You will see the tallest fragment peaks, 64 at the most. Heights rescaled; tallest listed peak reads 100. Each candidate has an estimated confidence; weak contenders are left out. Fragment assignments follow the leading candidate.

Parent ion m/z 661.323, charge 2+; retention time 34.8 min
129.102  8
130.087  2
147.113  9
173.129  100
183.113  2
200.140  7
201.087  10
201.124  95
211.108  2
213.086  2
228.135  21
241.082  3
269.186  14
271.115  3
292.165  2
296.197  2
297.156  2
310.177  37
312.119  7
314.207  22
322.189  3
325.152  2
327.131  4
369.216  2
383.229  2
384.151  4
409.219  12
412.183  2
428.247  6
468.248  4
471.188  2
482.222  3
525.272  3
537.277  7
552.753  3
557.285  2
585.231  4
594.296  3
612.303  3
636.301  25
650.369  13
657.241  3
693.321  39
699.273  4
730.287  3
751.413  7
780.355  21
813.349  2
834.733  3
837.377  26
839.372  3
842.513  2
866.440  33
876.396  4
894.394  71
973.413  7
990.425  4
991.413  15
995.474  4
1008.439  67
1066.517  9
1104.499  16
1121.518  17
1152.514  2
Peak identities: 147.113 -> y1, 310.177 -> y2, 482.222 -> y4, 636.301 -> y6, 693.321 -> y7, 780.355 -> y8, 837.377 -> y9, 894.394 -> y10, 1008.439 -> y11, 1121.518 -> y12, 201.124 -> b2, 314.207 -> b3, 428.247 -> b4, 129.102 -> y1-18, 130.087 -> y1-17, 292.165 -> y2-18, 876.396 -> y10-18, 990.425 -> y11-18, 991.413 -> y11-17, 1104.499 -> y12-17, 552.753 -> y12-17^2, 183.113 -> b2-18, 296.197 -> b3-18, 468.248 -> b5-17, 525.272 -> b6-17, 612.303 -> b7-17, 173.129 -> a2, 200.140 -> internal LN-28, 228.135 -> internal LN, 327.131 -> internal PGGD
Rank 1: SLLNGGSGPGGDYK [very high, 99%]
Formula: C56H88N16O21
Theoretical neutral mass: 1320.6310 Da
Intensity explained: 78%
Cleavages seen: 10 of 13
Taxon: Homo sapiens
Precursor neutral mass: 1320.631 Da
Order not fixed by the main ion series: S1-L2, P9-G10, G11-D12

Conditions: Sample from Homo sapiens. The fragments were produced by HCD.